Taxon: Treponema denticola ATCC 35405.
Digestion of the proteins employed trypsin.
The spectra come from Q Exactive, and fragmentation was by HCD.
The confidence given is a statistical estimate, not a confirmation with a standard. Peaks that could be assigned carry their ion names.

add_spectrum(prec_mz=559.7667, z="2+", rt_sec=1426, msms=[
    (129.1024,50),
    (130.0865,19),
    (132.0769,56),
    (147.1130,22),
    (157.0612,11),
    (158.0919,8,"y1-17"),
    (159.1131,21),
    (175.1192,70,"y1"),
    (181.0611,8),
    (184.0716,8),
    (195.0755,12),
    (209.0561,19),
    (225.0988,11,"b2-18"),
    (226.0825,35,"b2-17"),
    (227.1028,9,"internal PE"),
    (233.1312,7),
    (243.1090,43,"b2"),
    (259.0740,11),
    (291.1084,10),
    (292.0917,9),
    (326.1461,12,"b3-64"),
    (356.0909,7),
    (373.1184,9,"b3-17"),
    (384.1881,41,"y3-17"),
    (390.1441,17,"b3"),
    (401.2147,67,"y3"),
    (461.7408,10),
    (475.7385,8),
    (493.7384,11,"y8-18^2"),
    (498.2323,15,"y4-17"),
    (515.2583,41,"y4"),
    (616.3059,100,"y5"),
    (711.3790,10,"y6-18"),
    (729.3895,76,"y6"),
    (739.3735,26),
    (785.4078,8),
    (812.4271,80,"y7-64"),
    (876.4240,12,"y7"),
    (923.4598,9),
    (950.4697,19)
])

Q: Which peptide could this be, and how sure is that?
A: NQM[+15.9949]ITNPER
Confidence: 99%
Competing matches: none found

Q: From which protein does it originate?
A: Chaperone protein DnaK (dnaK, Q73Q16), residues 56 to 64.

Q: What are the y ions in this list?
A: y1, y3, y4, y5, y6 and y7.

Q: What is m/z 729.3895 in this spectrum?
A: Peak m/z 729.3895 -> y6: the last 6 residues (ITNPER), charge 1+.

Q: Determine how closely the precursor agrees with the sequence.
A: Since the calculated m/z is 559.7666, the error works out to +0.2 ppm.